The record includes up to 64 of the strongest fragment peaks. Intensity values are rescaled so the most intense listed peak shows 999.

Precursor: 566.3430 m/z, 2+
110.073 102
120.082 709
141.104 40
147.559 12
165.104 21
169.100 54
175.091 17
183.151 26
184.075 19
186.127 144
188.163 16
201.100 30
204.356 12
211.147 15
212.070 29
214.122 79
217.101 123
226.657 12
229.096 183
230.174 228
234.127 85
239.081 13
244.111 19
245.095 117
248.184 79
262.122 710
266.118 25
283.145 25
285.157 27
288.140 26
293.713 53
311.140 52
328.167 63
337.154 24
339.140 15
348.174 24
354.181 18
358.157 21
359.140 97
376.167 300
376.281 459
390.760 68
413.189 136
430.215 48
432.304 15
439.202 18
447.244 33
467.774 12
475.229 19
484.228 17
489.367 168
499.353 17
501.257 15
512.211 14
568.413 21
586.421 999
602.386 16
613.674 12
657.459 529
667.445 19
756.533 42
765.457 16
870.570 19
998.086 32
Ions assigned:
y1: 376.281
y2: 489.367
y3: 586.421
y4: 657.459
y5: 756.533
y6: 870.570
b2: 262.122
b3: 376.167
y3-H2O: 568.413
b2-H2O: 244.111
b2-NH3: 245.095
b3-H2O: 358.157
b3-NH3: 359.140
a2: 234.127
a3: 348.174
int. AP-CO: 141.104
int. AP: 169.100
int. PL-CO: 183.151
int. NV-CO: 186.127
int. NN-CO: 201.100
int. PL: 211.147
int. NV: 214.122
int. NN: 229.096
int. NNV: 328.167
imm. F: 120.082
tag ion: 230.174
Candidates, best first:
1. FNNVAPLK(+229.16) | 90%
Modified residues: a TMT 6/10/11-plex tag on K8 | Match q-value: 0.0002 | Taxon: Mus musculus

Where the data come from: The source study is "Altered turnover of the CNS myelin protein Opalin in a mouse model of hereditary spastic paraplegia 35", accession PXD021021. This one is from Mus musculus. Sample details: material: brain myelin; mixed conditions: wild type and FA2H knockout at 6, 13 and 17 months. Enzyme: trypsin. Tandem mass spectra were obtained on LTQ Orbitrap Velos. The peak lists were processed by MaxQuant, which moves fragments of known charge to their 1+ m/z.